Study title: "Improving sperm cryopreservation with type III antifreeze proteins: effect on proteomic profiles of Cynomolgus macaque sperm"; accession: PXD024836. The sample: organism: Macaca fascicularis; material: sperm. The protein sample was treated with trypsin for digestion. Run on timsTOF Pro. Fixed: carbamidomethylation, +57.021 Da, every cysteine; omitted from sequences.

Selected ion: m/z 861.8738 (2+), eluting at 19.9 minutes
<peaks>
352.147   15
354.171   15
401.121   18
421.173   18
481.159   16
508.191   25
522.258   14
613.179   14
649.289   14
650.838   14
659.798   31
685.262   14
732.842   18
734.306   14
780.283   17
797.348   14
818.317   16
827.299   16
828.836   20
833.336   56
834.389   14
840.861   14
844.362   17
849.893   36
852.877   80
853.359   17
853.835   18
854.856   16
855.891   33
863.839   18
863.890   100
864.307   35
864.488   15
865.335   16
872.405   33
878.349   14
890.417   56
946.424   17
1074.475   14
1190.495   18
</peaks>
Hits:
  EEFKDQLPADECNK 75%
Measured neutral mass: 1721.733 Da
Annotation: 833.336 is y7; 946.424 is y8; 1074.475 is y9; 732.842 is y12^2+; 797.348 is y13^2+; 649.289 is b5; 890.417 is b7; 872.405 is b7-H2O; 852.877 is prec-H2O^2+; 853.359 is prec-NH3^2+